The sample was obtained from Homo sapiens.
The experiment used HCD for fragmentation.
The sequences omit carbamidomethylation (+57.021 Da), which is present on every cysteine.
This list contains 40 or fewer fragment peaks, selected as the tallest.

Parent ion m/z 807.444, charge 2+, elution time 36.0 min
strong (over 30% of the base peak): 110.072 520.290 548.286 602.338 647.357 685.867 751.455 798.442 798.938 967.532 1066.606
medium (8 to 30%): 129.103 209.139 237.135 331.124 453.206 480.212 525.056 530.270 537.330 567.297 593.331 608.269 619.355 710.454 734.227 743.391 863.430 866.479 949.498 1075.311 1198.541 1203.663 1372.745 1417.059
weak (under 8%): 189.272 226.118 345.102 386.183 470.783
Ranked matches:
  (pyro)-QLSVHVTDLTHRPK (prob. 99%)
PTMs: cyclisation to pyroglutamate on the N-terminus
Elemental formula: C71H116N22O21
Calculated mass: 1612.8685 Da
Backbone bonds with an ion: 7 of 13
Source protein: Myeloid cell surface antigen CD33 (CD33, P20138)
Location: 133-146
Organism: Homo sapiens
Neutral mass: 1612.873 Da
Fragment ions: 110.07 is imm. H, 129.10 is y1-H2O, 209.14 is int. VH-CO, 237.14 is int. VH, 520.29 is a5, 530.27 is b5-H2O, 537.33 is y4, 548.29 is b5, 593.33 is y10-H2O 2+, 602.34 is y10 2+, 619.36 is a6, 647.36 is b6, 685.87 is b12 2+, 751.46 is y6, 798.44 is p-H2O 2+, 798.94 is p-NH3 2+, 863.43 is b8, 866.48 is y7, 967.53 is y8, 1066.61 is y9, 1203.66 is y10, 1372.75 is y12-NH3